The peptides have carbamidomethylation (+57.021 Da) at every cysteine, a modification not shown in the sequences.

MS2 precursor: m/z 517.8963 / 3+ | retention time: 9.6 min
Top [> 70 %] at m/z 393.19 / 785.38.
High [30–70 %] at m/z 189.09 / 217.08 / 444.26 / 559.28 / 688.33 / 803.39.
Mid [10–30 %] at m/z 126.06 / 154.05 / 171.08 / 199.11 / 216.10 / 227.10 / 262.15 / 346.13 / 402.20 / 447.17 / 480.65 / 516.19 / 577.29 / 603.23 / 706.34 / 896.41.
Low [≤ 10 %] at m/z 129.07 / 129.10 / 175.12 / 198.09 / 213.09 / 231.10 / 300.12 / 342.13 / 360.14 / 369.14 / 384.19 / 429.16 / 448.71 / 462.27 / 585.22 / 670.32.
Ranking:
1. SEETSSQPEDTVSR 99%
PTMs: none | Elemental formula: C60H98N18O30 | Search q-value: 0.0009 | Residues the ladder does not order: S1-E2, S5-Q7, T11-V12
Peak annotations: 175.12 y1; 189.09 a2; 198.09 internal SQ-H2O; 199.11 internal PE-CO; 213.09 internal ET-H2O; 216.10 internal SQ; 217.08 b2; 227.10 internal PE; 231.10 internal ET; 262.15 y2; 342.13 internal PED; 346.13 b3; 360.14 internal EET; 393.19 y7-H2O 2+; 402.20 y7 2+; 429.16 b4-H2O; 444.26 y4-H2O; 447.17 b4; 462.27 y4; 516.19 b5-H2O; 559.28 y5-H2O; 577.29 y5; 603.23 b6-H2O; 688.33 y6-H2O; 706.34 y6; 785.38 y7-H2O; 803.39 y7

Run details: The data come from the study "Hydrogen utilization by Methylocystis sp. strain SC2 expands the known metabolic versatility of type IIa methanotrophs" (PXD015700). Source organism: Methylocystis hydrogenophila. The sample: strain: SC2; material: cells. Digestion of the proteins employed trypsin. Spectra were acquired on Q Exactive.